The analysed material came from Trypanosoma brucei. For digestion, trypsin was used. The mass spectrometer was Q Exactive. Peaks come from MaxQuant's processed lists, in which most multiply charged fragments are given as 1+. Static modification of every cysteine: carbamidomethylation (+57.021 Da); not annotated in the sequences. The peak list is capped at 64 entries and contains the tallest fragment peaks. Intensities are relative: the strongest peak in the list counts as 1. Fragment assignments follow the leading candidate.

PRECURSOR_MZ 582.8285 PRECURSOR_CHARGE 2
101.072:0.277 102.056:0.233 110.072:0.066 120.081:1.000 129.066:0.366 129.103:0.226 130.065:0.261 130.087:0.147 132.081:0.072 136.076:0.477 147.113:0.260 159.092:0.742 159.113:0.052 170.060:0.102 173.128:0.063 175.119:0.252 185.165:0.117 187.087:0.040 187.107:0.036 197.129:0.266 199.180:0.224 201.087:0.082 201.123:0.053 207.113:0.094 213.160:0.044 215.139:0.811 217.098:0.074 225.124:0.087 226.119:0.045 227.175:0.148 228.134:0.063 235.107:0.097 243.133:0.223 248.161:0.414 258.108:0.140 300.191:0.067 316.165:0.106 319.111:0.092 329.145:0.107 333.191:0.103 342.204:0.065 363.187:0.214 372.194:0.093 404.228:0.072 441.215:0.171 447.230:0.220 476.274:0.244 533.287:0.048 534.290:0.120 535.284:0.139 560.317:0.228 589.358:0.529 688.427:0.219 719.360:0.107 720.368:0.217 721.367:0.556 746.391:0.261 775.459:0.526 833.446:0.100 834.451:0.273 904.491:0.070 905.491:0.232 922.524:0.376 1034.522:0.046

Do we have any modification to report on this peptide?
No, none to report.

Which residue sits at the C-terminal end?
Lysine, symbol K.

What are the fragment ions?
mz,ion
147.11,y(1)+ +K
248.16,y(2)+ +T
363.19,y(3)+ +D
476.27,y(4)+ +L
589.36,y(5)+ +L
688.43,y(6)+ +V
775.46,y(7)+ +S
922.52,y(8)+ +F
243.13,b(2)+ +EL
129.10,y(1)-H2O+
130.09,y(1)-NH3+
905.49,y(8)-NH3+
225.12,b(2)-H2O+
372.19,b(3)-H2O+
102.06,a(1)+
215.14,a(2)+
159.11,int. SV-CO
185.17,int. VL-CO
187.11,int. SV
199.18,int. LL-CO
207.11,int. FS-CO
213.16,int. VL
217.10,int. FS-H2O
227.18,int. LL
235.11,int. FS
300.19,int. SVL
342.20,int. LLD
120.08,immonium F

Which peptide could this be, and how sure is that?
ELFSVLLDTK (confidence 99%)

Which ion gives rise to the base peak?
The signal at m/z 120.081 corresponds to immonium F, namely the immonium ion of phenylalanine.

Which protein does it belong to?
J domain-containing protein (Tb10.61.1930, Q388D0), residues 224 to 233 (not unique: other genes encoding it, 1).

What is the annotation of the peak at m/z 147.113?
What appears at m/z 147.113 is y(1)+, namely the last residue (K), charge 1+.

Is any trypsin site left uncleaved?
Zero missed sites.